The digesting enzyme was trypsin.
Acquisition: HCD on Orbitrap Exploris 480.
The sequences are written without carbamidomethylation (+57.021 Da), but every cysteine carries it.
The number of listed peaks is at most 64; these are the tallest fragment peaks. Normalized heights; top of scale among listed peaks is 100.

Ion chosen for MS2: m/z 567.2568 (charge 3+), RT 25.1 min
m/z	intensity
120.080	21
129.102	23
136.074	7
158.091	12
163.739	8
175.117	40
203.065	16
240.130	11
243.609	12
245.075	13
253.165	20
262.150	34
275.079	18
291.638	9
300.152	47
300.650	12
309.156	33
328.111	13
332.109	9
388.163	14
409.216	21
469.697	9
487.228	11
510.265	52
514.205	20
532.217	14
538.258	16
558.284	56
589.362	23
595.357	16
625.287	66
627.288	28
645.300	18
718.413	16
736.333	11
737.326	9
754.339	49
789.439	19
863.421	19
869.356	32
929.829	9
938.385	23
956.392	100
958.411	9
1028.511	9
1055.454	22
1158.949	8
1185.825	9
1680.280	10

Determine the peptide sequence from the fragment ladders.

The precursor, m/z 567.2568 with charge state 3+, has neutral mass 1698.749 Da.

In the y series, reading runs from the C-terminus and begins at water plus a proton (19.018):
y1 175.117: +156.099 = R
y2 262.150: +87.033 = S
y3 409.216: +147.066 = F
y4 510.265: +101.049 = T
y5 625.287: +115.022 = D
y6 754.339: +129.052 = E
y7 869.356: +115.017 = D
y8 956.392: +87.036 = S
y9 1055.454: +99.062 = V
How far from the last y ion to MH+? 644.30 = an unresolved gap

b ions in order from the N-terminus, measured from a proton (1.007):
b(n) 532.217: +531.210 = an unresolved gap
b(n) 645.300: +113.083 = L/I

What the steps support is <531.210>LVSDEDTFSR; they leave the rest open. L = Leu or Ile.

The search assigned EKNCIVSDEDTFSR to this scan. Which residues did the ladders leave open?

531.210 Da is EKNC[Carbamidomethyl], whose residues add up to 531.211.
Whole peptide: calculated 1698.752 Da, measured 1698.749.

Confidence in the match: secure
Peak assignments: 956.392: y8 | 625.287: y5 | 510.265: y4 | 754.339: y6 | 175.117: y1 | 262.150: y2 | 869.356: y7 | 627.288: b5-H2O | 938.385: y8-H2O | 1055.454: y9 | 120.080: imm(F) | 409.216: y3 | 514.205: b4-H2O | 645.300: b5 | 275.079: internal NC | 203.065: internal SD | 388.163: internal NCI | 532.217: b4 | 245.075: internal DE | 158.091: y1-NH3 | 487.228: internal NCIV | 736.333: y6-H2O | 240.130: b2-H2O | 469.697: y8-H2O(2+) | 332.109: internal SDE